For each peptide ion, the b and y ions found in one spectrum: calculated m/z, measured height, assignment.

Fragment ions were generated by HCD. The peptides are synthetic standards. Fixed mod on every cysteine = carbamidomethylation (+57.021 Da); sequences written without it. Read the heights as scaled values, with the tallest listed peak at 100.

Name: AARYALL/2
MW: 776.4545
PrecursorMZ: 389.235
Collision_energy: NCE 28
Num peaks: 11
132.102 61 y1
143.081 1 b2
245.186 12 y2
267.145 8 b5^2
299.183 6 b3
323.687 2 b6^2
462.246 8 b4
533.283 79 b5
635.388 5 y5
646.367 100 b6
706.425 3 y6

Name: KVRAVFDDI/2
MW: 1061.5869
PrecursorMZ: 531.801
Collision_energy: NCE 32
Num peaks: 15
132.102 41 y1
247.129 36 y2
277.692 6 b5^2
351.227 13 b6^2
362.156 5 y3
384.272 5 b3
408.740 29 b7^2
455.309 7 b4
466.253 78 b8^2
554.377 28 b5
701.446 31 b6
816.473 62 b7
835.431 12 y7
931.500 100 b8
934.499 12 y8

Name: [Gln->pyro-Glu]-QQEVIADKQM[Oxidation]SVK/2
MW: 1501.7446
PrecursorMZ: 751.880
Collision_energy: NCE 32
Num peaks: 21
147.113 17 y1
240.098 39 b2
246.181 5 y2
333.213 7 y3
369.140 100 b3
461.737 3 y8^2
468.209 54 b4
518.279 13 y9^2
567.813 6 y10^2
581.293 12 b5
608.307 6 y5
632.334 4 y11^2
652.330 3 b6
736.402 10 y6
851.429 13 y7
922.466 40 y8
1023.511 2 b9
1035.550 26 y9
1134.619 2 y10
1170.546 1 b10
1257.578 2 b11

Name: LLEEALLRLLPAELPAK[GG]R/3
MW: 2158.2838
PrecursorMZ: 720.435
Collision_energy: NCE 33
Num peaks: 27
175.119 10 y1
227.175 27 b2
293.177 15 y4^2
356.218 7 b3
469.787 27 b8^2
485.261 4 b4
488.294 3 y3
498.285 19 y8^2
526.329 3 b9^2
556.298 2 b5
585.347 80 y4
689.420 5 y11^2
698.431 17 y5
745.962 16 y12^2
802.504 15 y13^2
827.473 14 y6
838.023 25 y14^2
898.510 14 y7
902.544 32 y15^2
938.567 21 b8
967.065 100 y16^2
995.563 73 y8
1023.607 18 y17^2
1051.651 24 b9
1164.735 36 b10
1461.868 7 b13
1574.952 2 b14

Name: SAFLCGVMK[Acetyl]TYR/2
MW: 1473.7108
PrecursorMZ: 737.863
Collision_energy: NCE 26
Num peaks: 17
159.076 3 b2
175.119 15 y1
306.145 49 b3
338.182 7 y2
419.229 10 b4
439.230 13 y3
528.752 18 y8^2
579.260 3 b5
585.294 10 y9^2
609.336 13 y4
658.828 7 y10^2
735.349 2 b7
740.376 43 y5
839.444 16 y6
896.466 78 y7
1056.496 100 y8
1169.581 32 y9

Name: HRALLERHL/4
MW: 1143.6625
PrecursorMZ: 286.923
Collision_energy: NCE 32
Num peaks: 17
132.102 38 y1
147.587 100 b2^2
183.106 37 b3^2
239.648 41 b4^2
269.161 17 y2
292.844 25 b7^3
294.167 42 b2
296.190 24 b5^2
360.711 14 b6^2
365.204 40 b3
425.262 25 y3
438.762 15 b7^2
478.288 79 b4
554.305 21 y4
591.373 33 b5
667.389 17 y5
720.415 21 b6

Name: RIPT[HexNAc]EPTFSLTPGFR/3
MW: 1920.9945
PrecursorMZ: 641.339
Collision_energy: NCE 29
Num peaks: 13
175.119 17 y1
238.634 17 y4^2
270.192 21 b2
289.158 4 y5^2
379.209 3 y3
462.751 13 y8^2
476.262 100 y4
561.801 12 y10^2
577.309 73 y5
690.393 29 y6
777.425 69 y7
924.494 20 y8
1122.594 25 y10